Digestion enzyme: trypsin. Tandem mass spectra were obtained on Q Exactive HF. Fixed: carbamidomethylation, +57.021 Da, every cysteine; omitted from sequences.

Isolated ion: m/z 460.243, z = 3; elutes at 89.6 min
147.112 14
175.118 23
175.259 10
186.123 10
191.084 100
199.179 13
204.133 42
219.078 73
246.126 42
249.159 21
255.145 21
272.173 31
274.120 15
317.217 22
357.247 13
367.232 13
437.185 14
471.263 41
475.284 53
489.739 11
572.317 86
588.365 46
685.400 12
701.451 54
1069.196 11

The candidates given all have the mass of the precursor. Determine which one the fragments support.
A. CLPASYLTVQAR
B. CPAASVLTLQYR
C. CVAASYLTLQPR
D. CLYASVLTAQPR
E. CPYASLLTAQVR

D = CLYASVLTAQPR. b and y ions with a match: 2 for A, 1 for B, 2 for C, 7 for D and 1 for E.

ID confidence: 99%
Ion assignments: y1 +R = 175.118 | y2 +P = 272.173 | y4 +AQ = 471.263 | y5 +T = 572.317 | y6 +L = 685.400 | b2 +CL = 274.120 | b3 +Y = 437.185 | y2-NH3 = 255.145 | a2 = 246.126